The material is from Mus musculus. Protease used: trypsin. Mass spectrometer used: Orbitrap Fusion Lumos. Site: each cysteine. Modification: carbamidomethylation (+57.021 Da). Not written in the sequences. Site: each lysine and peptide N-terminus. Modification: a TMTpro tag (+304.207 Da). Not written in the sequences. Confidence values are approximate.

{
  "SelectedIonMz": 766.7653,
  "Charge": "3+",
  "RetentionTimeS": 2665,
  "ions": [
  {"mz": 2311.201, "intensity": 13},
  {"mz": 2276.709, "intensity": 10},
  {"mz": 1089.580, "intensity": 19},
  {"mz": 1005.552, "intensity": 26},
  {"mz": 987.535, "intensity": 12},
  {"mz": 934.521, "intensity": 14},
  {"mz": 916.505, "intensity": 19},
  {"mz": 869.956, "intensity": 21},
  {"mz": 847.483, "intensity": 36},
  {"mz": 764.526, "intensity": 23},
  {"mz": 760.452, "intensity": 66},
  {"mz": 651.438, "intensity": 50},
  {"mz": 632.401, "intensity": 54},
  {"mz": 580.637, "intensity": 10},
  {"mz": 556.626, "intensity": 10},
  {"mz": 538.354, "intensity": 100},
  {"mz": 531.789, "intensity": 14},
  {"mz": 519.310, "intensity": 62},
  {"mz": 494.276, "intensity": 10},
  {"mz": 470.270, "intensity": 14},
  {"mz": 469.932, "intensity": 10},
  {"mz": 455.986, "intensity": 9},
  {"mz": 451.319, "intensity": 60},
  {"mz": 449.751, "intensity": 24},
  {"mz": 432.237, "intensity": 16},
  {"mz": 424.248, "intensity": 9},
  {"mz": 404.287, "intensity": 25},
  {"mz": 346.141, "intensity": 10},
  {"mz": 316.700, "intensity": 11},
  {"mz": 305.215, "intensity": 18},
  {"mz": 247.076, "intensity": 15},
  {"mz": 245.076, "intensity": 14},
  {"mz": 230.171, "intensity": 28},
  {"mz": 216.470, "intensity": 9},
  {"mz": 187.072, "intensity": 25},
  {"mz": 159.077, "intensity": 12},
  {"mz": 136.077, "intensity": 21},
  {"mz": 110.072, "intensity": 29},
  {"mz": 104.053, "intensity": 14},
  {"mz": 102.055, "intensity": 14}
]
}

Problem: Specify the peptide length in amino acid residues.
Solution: 16 residues.

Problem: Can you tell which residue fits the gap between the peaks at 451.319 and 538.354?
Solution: Observed difference: 87.035. Matching residue: serine (S). Residue mass: 87.032.

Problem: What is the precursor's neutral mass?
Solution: Result 2297.274 Da; calc: (m/z − 1.00728) × 3.

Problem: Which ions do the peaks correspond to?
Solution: immonium E at 102.055, SA internal at 159.077, GE internal at 187.072, ED internal at 245.076, cleaved tag at 305.215, b1 at 404.287, y1 at 451.319, b2 at 519.310, y2 at 538.354, b3 at 632.401, y3 at 651.438, b4 at 760.452, y4 at 764.526, b5 at 847.483, b6-H2O at 916.505, b6 at 934.521, b7-H2O at 987.535, b7 at 1005.552

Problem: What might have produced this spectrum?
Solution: VDIQSSAGEEDVLLSK (0.99)

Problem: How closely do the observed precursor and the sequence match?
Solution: Taking 766.7610 as the calculated m/z, the error equals +5.6 ppm.

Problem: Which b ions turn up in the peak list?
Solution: b1, b2, b3, b4, b5, b6 and b7.

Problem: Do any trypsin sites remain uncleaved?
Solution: None.

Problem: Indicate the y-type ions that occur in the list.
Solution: y1, y2, y3 and y4.